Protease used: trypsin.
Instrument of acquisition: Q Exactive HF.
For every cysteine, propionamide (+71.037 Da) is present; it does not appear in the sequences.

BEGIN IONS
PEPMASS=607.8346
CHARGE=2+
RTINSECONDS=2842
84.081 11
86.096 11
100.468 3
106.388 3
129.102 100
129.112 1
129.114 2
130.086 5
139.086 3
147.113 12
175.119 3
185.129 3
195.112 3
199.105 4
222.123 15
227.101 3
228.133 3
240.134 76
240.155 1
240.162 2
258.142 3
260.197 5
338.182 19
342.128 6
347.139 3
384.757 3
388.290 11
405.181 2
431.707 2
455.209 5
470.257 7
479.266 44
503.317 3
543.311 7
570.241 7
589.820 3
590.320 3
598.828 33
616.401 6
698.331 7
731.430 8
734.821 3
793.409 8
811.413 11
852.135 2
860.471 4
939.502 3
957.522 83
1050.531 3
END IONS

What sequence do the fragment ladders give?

The precursor, m/z 607.8346 with charge state 2+, has neutral mass 1213.655 Da.

Take water plus a proton (19.018) as the start and read the y series from the C-terminus:
y1 147.113: +128.095 = K
y2 260.197: +113.084 = L/I
y3 388.290: +128.093 = K
y4 503.317: +115.027 = D
y5 616.401: +113.084 = L/I
y6 731.430: +115.029 = D
y7 860.471: +129.041 = E
y8 957.522: +97.051 = P
Going from the last y ion to the whole peptide (MH+): 257.14 = a gap that fits E + K, or R + T (order open)

Reading, N- to C-terminus: [257.14]PEDLDKLK (unresolved stretches are given as masses). L is written for L/I.

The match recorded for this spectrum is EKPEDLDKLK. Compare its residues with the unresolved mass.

Gap 257.14 -> EK (257.138)
The peptide's calculated mass is 1213.655 Da.

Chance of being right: 99%
Peak annotations: imm. K-NH3 at 84.081, imm. L/I at 86.096, y1-H2O at 129.102, y1-NH3 at 130.086, y1 at 147.113, PE-CO internal at 199.105, PE internal at 227.101, b2-H2O at 240.134, b2 at 258.142, y2 at 260.197, PED internal at 342.128, y3 at 388.290, b7-H2O 2+ at 405.181, PEDL internal at 455.209, y8-H2O 2+ at 470.257, y8 2+ at 479.266, y4 at 503.317, y9 2+ at 543.311, PEDLD internal at 570.241, prec-H2O 2+ at 598.828, y5 at 616.401, PEDLDK internal at 698.331, y6 at 731.430, y7 at 860.471, y8-H2O at 939.502, y8 at 957.522, b9-H2O at 1050.531